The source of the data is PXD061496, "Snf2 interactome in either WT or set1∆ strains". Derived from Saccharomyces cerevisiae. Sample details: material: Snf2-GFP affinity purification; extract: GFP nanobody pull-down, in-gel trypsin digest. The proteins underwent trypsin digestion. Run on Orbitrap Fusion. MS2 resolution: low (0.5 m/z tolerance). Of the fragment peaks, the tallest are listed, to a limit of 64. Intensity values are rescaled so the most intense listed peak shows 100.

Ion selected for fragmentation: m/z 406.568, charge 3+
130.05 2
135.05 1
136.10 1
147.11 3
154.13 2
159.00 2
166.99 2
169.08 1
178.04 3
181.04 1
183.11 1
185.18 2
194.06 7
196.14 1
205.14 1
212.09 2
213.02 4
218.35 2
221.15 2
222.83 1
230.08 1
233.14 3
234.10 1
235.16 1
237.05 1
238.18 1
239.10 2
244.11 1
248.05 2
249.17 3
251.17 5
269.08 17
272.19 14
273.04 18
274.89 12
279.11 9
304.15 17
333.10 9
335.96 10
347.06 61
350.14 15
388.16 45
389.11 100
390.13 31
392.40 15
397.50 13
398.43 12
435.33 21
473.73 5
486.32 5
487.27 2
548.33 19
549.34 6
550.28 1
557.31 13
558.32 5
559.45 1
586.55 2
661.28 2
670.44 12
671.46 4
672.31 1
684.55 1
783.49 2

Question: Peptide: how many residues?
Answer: Peptide length = 10 residues.

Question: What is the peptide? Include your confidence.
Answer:
1. QDSILIIYPR (99%)

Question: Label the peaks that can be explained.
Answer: 218.35: y3++, 272.19: y2, 274.89: y4++, 279.11: b5++, 335.96: b6++, 388.16: y6++, 392.40: b7++, 435.33: y3, 473.73: b8++, 548.33: y4, 549.34: y4 isotope, 557.31: b5, 558.32: b5 isotope, 661.28: y5, 670.44: b6, 671.46: b6 isotope

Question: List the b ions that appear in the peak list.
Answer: b5, b6, b7 and b8.

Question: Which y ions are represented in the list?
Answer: y2, y3, y4, y5 and y6.

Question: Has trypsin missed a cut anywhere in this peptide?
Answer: No missed cleavages.

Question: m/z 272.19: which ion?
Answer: For m/z 272.19, the assignment is y2: the last 2 residues (PR), charge 1+.